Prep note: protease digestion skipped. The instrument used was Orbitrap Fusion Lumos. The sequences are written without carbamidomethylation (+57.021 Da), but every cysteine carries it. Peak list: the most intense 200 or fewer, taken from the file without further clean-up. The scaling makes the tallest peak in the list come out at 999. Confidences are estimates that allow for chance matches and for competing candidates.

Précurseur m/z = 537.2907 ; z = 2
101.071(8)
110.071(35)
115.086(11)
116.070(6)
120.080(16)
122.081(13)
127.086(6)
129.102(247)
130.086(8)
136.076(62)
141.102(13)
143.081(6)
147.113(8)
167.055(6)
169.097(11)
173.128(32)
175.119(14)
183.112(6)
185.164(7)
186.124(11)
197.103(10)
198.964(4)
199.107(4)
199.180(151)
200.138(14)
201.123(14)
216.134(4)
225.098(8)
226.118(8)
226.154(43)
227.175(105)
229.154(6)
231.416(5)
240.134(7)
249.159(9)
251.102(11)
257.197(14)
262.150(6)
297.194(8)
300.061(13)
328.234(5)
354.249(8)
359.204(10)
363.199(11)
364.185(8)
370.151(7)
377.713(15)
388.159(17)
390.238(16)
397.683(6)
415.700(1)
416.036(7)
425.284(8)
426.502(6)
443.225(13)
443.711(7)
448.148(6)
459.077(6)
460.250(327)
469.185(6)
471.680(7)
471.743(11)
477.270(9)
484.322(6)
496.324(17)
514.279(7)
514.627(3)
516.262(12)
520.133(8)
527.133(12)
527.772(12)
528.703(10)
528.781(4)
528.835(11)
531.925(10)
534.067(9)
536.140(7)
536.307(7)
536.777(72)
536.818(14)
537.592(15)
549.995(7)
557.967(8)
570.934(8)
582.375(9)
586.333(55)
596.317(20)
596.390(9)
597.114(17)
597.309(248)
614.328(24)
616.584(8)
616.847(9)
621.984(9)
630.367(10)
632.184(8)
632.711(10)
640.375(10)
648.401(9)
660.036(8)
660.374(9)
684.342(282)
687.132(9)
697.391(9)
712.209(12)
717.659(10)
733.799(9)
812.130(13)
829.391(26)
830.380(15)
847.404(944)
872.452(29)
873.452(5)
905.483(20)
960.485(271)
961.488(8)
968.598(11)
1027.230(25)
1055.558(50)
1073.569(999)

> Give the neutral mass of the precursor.
1072.567 Da, the result of (m/z minus 1.00728) times 2.

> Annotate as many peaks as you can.
175.12 = y(1)+, 262.15 = y(2)+, 363.20 = y(3)+, 460.25 = y(4)+, 597.31 = y(5)+, 684.34 = y(6)+, 847.40 = y(7)+, 960.49 = y(8)+, 227.18 = b(2)+, 390.24 = b(3)+, 477.27 = b(4)+, 614.33 = b(5)+, 443.23 = y(4)-NH3+, 829.39 = y(7)-H2O+, 830.38 = y(7)-NH3+, 471.74 = y(8)-H2O++, 596.32 = b(5)-H2O+, 199.18 = a(2)+, 586.33 = a(5)+, 1073.57 = precursor+, 197.10 = internal SH-CO, 199.11 = internal PT, 225.10 = internal SH, 251.10 = internal YS, 364.19 = internal LYS, 370.15 = internal YSH-H2O, 388.16 = internal YSH, 110.07 = immonium H, 136.08 = immonium Y, 961.49 = y(8)+ iso1

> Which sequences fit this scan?
  LLYSHPTSR | 0.99

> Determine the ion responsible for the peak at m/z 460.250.
The ion at m/z 460.250 is y(4)+, corresponding to the last 4 residues (PTSR), charge 1+.